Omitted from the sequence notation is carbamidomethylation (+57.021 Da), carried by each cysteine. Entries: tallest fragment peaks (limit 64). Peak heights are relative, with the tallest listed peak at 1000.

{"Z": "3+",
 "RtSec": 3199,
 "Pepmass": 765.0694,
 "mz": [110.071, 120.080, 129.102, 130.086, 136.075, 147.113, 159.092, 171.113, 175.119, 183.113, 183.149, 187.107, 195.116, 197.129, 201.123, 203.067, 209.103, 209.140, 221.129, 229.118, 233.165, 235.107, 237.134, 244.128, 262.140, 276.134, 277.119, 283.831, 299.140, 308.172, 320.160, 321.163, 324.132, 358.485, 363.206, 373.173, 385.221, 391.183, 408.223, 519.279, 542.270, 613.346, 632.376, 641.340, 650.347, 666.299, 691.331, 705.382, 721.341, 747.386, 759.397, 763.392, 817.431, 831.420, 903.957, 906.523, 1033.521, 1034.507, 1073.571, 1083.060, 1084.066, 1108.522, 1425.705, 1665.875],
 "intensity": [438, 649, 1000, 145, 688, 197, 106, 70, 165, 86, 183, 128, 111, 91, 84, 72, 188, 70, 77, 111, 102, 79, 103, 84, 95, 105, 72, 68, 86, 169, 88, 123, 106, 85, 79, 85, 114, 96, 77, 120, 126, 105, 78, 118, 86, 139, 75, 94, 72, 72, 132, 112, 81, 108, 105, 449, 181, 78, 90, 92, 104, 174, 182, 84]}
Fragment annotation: [(147.113, "y1 +K"), (262.140, "y2 +D"), (391.183, "y3 +E"), (519.279, "y4 +K"), (705.382, "y6 +SV"), (1108.522, "y9 +GW[Dioxidation]Q"), (1425.705, "y12 +GFL"), (831.420, "y14^2 +HV"), (1033.521, "y18^2"), (1083.060, "y19^2 +V"), (632.376, "b6"), (385.221, "b7^2 +H"), (129.102, "y1-H2O"), (130.086, "y1-NH3"), (244.128, "y2-H2O"), (373.173, "y3-H2O"), (408.223, "y7-H2O^2"), (613.346, "b12-NH3^2"), (759.397, "prec-NH3^3"), (308.172, "internal VAH"), (110.071, "imm. H"), (120.080, "imm. F"), (159.092, "imm. W")]
Ranking:
- KVSFVAHVGFLGW[Dioxidation]QSVKEDK 0.85
PTMs: dioxidation on W13
Calculated monoisotopic mass: 2292.1903 Da
Matched intensity: 47%
Bonds covered: 11 of 19
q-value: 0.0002
Order not shown by the fragments: S3-A6, G9-L11, G12-Q14, S15-V16

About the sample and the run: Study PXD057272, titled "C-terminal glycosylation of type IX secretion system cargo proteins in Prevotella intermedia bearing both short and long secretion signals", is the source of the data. Source organism: Prevotella intermedia ATCC 25611 = DSM 20706. Peptides were generated by digestion with trypsin. Acquisition instrument: Orbitrap Fusion Lumos.